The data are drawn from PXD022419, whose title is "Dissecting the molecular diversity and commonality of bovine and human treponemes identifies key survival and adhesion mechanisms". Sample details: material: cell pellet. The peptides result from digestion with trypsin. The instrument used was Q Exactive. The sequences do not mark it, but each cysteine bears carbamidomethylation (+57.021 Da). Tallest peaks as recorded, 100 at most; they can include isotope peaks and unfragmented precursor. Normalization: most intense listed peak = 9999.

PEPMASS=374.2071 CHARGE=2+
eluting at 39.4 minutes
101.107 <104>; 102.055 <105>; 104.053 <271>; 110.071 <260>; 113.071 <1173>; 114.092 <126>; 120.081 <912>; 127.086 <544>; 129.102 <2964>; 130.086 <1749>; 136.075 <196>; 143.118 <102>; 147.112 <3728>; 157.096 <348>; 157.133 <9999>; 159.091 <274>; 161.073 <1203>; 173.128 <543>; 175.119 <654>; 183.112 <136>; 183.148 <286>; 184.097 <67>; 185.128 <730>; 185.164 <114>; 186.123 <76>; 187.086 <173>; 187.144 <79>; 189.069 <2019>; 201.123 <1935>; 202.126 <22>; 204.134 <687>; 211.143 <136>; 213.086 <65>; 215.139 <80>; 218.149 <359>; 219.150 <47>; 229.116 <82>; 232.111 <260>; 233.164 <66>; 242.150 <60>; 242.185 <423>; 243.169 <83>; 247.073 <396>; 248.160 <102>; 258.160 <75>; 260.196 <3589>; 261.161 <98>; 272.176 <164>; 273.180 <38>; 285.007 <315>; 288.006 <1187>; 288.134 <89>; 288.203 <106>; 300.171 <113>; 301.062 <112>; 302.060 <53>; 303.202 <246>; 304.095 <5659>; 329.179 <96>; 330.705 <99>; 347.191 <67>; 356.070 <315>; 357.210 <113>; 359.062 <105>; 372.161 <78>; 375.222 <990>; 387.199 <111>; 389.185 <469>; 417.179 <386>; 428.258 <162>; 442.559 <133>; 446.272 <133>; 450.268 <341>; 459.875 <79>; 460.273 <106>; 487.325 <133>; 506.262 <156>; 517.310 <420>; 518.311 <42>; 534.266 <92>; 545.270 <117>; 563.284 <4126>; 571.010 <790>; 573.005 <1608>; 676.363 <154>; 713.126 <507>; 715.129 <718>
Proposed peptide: AIGMDLK, 98%
Molecular formula: C32H58N8O10S; Theoretical neutral mass: 746.3997 Da; Precursor mass error: -0.0 ppm; Share of listed intensity explained: 69%; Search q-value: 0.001; From protein: Glutamate dehydrogenase (HMPREF9195_02299, A0AA87NKC4); Order not fixed by the main ion series: M4-D5
Assignments: 147.112 y1; 260.196 y2; 506.262 y4; 563.284 y5; 676.363 y6; 185.128 b2; 242.150 b3; 129.102 y1-H2O; 130.086 y1-NH3; 242.185 y2-H2O; 243.169 y2-NH3; 357.210 y3-H2O; 545.270 y5-H2O; 157.133 a2; 161.073 int. GM-CO; 189.069 int. GM; 201.123 int. DL-CO; 229.116 int. DL; 247.073 int. MD; 304.095 int. GMD; 417.179 int. IGMD; 101.107 Imm-K; 104.053 Imm-M; 202.126 int. DL-CO+i